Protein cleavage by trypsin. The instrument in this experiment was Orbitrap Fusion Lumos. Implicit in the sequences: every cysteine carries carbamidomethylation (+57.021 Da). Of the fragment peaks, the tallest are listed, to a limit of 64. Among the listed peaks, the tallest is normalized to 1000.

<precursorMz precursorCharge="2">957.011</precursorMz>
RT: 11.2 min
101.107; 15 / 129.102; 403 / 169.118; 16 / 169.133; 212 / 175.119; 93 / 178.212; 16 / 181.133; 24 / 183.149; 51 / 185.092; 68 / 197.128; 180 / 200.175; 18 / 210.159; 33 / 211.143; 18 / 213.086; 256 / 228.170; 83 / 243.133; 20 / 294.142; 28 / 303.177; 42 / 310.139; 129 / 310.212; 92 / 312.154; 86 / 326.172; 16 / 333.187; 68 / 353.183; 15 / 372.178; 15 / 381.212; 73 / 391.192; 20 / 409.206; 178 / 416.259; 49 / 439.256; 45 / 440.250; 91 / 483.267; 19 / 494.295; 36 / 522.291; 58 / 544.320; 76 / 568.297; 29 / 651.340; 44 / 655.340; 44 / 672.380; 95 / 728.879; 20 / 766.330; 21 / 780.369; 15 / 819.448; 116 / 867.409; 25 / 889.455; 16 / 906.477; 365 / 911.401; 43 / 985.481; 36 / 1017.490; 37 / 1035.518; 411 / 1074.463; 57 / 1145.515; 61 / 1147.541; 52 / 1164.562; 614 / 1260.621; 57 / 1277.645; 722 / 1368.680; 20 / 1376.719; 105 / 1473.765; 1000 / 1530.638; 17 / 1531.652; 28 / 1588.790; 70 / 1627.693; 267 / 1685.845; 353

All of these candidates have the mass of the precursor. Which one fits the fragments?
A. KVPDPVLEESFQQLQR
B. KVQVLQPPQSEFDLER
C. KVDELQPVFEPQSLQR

The answer is KVPDPVLEESFQQLQR, option A. In terms of matched b and y ions, the counts are 16 for A, 3 for B and 5 for C.

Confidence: 0.99
What each peak is:
y12 1473.765
y10 1277.645
y9 1164.562
y8 1035.518
y7 906.477
y14 1685.845
int(PD) 213.086
int(VP-CO) 169.133
int(VP) 197.128
int(VPDP) 409.206
int(PDP) 310.139
y6 819.448
y11 1376.719
y5 672.380
y1 175.119
int(PVL) 310.212
b4 440.250
int(VPD) 312.154
b2 228.170
y4 544.320
y13 1588.790
int(PD-CO) 185.092
int(PDPVL) 522.291
y10-NH3 1260.621
y9-NH3 1147.541
y3 416.259
int(PVLE) 439.256
y2 303.177
b2-H2O 210.159
int(PVLEE) 568.297
int(LE) 243.133
y12-NH3++ 728.879
a2 200.175
b2-NH3 211.143
y7-NH3 889.455
a1 101.107
int(LEE) 372.178